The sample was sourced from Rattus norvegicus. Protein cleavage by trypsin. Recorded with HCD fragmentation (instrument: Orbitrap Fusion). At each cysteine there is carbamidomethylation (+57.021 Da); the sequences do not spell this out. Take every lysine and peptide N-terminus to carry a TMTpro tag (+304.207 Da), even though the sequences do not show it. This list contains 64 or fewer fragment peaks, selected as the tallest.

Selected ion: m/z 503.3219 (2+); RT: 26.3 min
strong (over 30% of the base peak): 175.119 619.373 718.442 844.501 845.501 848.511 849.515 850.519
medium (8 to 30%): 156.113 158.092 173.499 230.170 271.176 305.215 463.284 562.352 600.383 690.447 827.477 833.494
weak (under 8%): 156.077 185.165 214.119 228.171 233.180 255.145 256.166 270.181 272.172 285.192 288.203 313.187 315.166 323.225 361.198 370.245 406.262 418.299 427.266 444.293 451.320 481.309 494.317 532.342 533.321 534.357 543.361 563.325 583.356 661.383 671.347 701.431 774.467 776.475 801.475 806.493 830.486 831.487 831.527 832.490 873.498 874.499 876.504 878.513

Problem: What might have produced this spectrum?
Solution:
  TGVGVIR | firm

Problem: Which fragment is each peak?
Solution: {"y1-NH3": 158.092, "y1": 175.119, "int GVG": 214.119, "int VGV": 256.166, "int GVI": 270.181, "y2-NH3": 271.176, "y2": 288.203, "whole tag": 305.215, "int GVGV": 313.187, "y3-NH3": 370.245, "b1": 406.262, "y4-NH3": 427.266, "y4": 444.293, "b2": 463.284, "p-H2O++": 494.317, "a3": 534.357, "y5": 543.361, "b3": 562.352, "y6-NH3": 583.356, "y6": 600.383, "b4": 619.373, "a5": 690.447, "b5": 718.442, "b6": 831.527}

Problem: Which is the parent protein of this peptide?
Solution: Neuropilin and tolloid-like protein 2 (Neto2, C6K2K4), residues 267 to 273 (not unique: other genes encoding it, 1).

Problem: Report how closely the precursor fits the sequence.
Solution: Computed m/z 503.3224, giving -1.1 ppm error.

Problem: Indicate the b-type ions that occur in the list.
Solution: b1, b2, b3, b4, b5 and b6.